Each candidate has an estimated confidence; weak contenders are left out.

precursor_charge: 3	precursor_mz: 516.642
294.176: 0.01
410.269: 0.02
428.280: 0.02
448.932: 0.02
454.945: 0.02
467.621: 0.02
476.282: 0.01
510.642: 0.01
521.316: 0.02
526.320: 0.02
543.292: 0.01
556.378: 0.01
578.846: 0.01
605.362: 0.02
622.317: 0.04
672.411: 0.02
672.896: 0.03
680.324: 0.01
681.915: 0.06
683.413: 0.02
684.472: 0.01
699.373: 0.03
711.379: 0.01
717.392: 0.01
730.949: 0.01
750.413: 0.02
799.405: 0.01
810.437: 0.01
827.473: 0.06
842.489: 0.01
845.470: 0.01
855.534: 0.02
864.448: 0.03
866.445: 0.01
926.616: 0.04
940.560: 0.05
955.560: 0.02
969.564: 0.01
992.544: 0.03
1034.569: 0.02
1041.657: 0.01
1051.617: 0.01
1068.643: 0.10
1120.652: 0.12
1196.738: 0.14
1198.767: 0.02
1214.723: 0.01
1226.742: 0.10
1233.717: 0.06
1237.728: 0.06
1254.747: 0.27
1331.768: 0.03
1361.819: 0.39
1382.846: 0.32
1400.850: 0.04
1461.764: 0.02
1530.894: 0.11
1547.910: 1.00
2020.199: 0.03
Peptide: SVKIKKNKDNVKF (confidence 0.99)
Elemental formula: C70H122N20O19; Cleavages seen: 11 of 12; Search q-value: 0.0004; From protein: Large ribosomal subunit protein eL38 (RPL38, P63173); Location: 22-34; Species: Homo sapiens; Stretches of unproven order: N10-V11
What each peak is:
294.176: 0.01 "y2"
410.269: 0.02 "b4-H2O"
428.280: 0.02 "b4"
448.932: 0.02 "?"
454.945: 0.02 "?"
467.621: 0.02 "?"
476.282: 0.01 "?"
510.642: 0.01 "p-H2O³⁺"
521.316: 0.02 "b9²⁺"
526.320: 0.02 "?"
543.292: 0.01 "?"
556.378: 0.01 "b5"
578.846: 0.01 "?"
605.362: 0.02 "?"
622.317: 0.04 "y5"
672.411: 0.02 "y11-H2O²⁺"
672.896: 0.03 "y11-NH3²⁺"
680.324: 0.01 "?"
681.915: 0.06 "?"
683.413: 0.02 "b12-NH3²⁺"
684.472: 0.01 "b6"
699.373: 0.03 "?"
711.379: 0.01 "?"
717.392: 0.01 "?"
730.949: 0.01 "y12²⁺"
750.413: 0.02 "y6"
799.405: 0.01 "?"
810.437: 0.01 "?"
827.473: 0.06 "?"
842.489: 0.01 "?"
845.470: 0.01 "?"
855.534: 0.02 "?"
864.448: 0.03 "y7"
866.445: 0.01 "?"
926.616: 0.04 "b8"
940.560: 0.05 "?"
955.560: 0.02 "?"
969.564: 0.01 "?"
992.544: 0.03 "y8"
1034.569: 0.02 "?"
1041.657: 0.01 "b9"
1051.617: 0.01 "?"
1068.643: 0.10 "?"
1120.652: 0.12 "y9"
1196.738: 0.14 "?"
1198.767: 0.02 "?"
1214.723: 0.01 "?"
1226.742: 0.10 "a11"
1233.717: 0.06 "y10"
1237.728: 0.06 "b11-NH3"
1254.747: 0.27 "b11"
1331.768: 0.03 "?"
1361.819: 0.39 "y11"
1382.846: 0.32 "b12"
1400.850: 0.04 "?"
1461.764: 0.02 "?"
1530.894: 0.11 "?"
1547.910: 1.00 "p"
2020.199: 0.03 "?"

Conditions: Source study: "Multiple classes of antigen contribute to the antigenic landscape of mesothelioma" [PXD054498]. Material from Homo sapiens was analysed. The study maps the HLA class I immunopeptidome of mesothelioma to find candidate vaccine antigens such as cancer-testis antigens, endogenous retrovirus peptides and modified peptides. This deposit holds four pleural effusion cell samples, one per patient with epithelioid mesothelioma, each analysed once; there is no control group. Recorded for this sample: material: pleural effusion cells; clinical group: epithelioid malignant pleural mesothelioma; extract: HLA class I peptides (W6/32 immunoprecipitation). No protease was added before measurement. The instrument in this experiment was Bruker Daltonics timsTOF series.